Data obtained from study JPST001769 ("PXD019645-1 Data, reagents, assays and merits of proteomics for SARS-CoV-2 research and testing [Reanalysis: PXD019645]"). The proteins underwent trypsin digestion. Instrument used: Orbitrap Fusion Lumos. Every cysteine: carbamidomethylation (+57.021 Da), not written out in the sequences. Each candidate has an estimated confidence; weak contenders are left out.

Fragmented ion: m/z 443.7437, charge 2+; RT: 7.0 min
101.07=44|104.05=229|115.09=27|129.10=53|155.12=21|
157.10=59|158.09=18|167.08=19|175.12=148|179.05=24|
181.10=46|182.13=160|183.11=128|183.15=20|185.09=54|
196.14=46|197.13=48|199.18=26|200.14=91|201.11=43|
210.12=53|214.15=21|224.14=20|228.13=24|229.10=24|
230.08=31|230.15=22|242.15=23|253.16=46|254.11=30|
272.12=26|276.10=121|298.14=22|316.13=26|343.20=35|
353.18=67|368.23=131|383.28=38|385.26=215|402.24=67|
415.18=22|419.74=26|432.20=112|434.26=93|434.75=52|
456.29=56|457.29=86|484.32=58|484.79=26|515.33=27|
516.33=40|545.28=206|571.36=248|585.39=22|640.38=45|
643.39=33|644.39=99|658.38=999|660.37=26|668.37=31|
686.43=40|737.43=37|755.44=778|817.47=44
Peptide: MPSSVPLR (high, 99%)
PTMs: none | Calculated monoisotopic mass: 885.4742 Da | Precursor mass error: -1.6 ppm | Bond coverage: 6 of 7 | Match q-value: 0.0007 | Neutral mass: 885.473 Da | Residues whose order the peaks leave open: P6-L7
Peak identities:
101.07=44 = ?|104.05=229 = immonium M|115.09=27 = ?|129.10=53 = ?|155.12=21 = ?|
157.10=59 = int(PS-CO)|158.09=18 = y1-NH3|167.08=19 = int(PS-H2O)|175.12=148 = y1|179.05=24 = ?|
181.10=46 = ?|182.13=160 = ?|183.11=128 = ?|183.15=20 = ?|185.09=54 = int(PS)|
196.14=46 = ?|197.13=48 = int(VP)|199.18=26 = ?|200.14=91 = ?|201.11=43 = a2|
210.12=53 = ?|214.15=21 = ?|224.14=20 = ?|228.13=24 = ?|229.10=24 = b2|
230.08=31 = ?|230.15=22 = ?|242.15=23 = ?|253.16=46 = ?|254.11=30 = int(PSS-H2O)|
272.12=26 = int(PSS)|276.10=121 = ?|298.14=22 = ?|316.13=26 = b3|343.20=35 = ?|
353.18=67 = ?|368.23=131 = y3-NH3|383.28=38 = ?|385.26=215 = y3|402.24=67 = ?|
415.18=22 = ?|419.74=26 = ?|432.20=112 = ?|434.26=93 = ?|434.75=52 = ?|
456.29=56 = ?|457.29=86 = ?|484.32=58 = y4|484.79=26 = ?|515.33=27 = ?|
516.33=40 = ?|545.28=206 = ?|571.36=248 = y5|585.39=22 = ?|640.38=45 = y6-H2O|
643.39=33 = ?|644.39=99 = ?|658.38=999 = y6|660.37=26 = ?|668.37=31 = ?|
686.43=40 = ?|737.43=37 = y7-H2O|755.44=778 = y7|817.47=44 = ?